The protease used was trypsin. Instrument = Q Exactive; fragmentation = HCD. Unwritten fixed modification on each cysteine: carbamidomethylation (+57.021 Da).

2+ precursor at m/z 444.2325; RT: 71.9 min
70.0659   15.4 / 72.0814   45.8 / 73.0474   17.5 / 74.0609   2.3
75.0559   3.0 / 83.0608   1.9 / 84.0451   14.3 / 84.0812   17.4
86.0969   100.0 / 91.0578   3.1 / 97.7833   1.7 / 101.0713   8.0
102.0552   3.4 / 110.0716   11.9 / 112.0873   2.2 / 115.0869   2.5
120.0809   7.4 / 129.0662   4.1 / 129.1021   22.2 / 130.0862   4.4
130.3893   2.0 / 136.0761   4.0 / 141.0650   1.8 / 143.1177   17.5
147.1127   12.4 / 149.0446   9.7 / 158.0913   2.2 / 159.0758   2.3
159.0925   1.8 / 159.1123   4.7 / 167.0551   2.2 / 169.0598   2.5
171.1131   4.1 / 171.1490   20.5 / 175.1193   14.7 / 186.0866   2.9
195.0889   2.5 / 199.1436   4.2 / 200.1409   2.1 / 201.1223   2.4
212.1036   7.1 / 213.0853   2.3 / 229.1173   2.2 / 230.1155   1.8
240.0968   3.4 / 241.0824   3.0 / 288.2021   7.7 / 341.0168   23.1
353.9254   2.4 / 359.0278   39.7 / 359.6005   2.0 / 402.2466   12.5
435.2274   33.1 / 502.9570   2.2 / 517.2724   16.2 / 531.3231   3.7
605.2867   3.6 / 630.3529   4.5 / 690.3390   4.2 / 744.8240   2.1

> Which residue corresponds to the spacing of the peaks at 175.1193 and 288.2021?
The step is 113.0828; leucine or isoleucine (L/I) has residue mass 113.0841 and matches it.

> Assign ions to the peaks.
y(1) +R = 175.1193; y(2) +L = 288.2021; y(3) +N = 402.2466; y(4) +D = 517.2724; y(5) +L = 630.3529; y(1)-NH3 = 158.0913; b(2)-H2O = 240.0968; b(2)-NH3 = 241.0824; a(1) = 101.0713; a(2) = 230.1155; prec-H2O^2 = 435.2274; E-H2O immonium = 84.0451; L/I immonium = 86.0969; E immonium = 102.0552; R-NH3 immonium = 112.0873

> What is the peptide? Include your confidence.
1. QELDNLR - 99%

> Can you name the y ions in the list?
y1, y2, y3, y4 and y5.

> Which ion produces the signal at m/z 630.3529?
The annotation at m/z 630.3529 is y(5), which stands for the last 5 residues (LDNLR), charge 1+.